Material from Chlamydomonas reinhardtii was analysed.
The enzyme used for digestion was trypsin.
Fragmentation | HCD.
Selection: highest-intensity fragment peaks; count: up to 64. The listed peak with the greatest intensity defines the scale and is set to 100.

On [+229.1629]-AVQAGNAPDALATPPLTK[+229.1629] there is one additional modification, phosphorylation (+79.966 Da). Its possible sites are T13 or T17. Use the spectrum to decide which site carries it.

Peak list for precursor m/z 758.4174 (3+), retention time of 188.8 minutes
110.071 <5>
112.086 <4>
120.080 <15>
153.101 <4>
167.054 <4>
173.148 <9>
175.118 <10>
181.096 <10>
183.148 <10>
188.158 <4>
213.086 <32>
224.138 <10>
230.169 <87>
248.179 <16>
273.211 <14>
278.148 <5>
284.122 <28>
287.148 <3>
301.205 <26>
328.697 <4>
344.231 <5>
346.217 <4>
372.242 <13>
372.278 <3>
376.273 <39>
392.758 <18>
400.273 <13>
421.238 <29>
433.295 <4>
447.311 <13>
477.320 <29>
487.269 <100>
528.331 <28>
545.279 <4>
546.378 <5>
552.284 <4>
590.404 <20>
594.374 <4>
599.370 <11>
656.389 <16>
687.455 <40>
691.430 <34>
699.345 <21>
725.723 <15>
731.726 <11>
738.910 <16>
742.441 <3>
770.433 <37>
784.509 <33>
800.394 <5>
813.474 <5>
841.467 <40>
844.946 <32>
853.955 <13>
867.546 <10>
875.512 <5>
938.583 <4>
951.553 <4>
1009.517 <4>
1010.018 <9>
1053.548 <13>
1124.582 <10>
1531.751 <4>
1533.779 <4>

With the modification on T13 there is a fit to y2 at 477.320, y4 at 687.455 and y5 at 784.509; with it on T17 there is not. Result: site T13, [+229.1629]-AVQAGNAPDALAT[+79.9663]PPLTK[+229.1629].

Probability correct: 99%
Ions assigned:
| m/z | ion |
|---|---|
| 230.169 | tag ion |
| 273.211 | a1 |
| 284.122 | internal APD |
| 301.205 | b1 |
| 344.231 | y4(2+) |
| 372.278 | a2 |
| 376.273 | y1 |
| 392.758 | y5(2+) |
| 400.273 | b2 |
| 477.320 | y2 |
| 528.331 | b3 |
| 590.404 | y3 |
| 599.370 | b4 |
| 656.389 | b5 |
| 687.455 | y4 |
| 742.441 | a6 |
| 770.433 | b6 |
| 784.509 | y5 |
| 813.474 | a7 |
| 841.467 | b7 |
| 867.546 | y6-98 |
| 938.583 | y7-98 |
| 1053.548 | b9 |
| 1124.582 | b10 |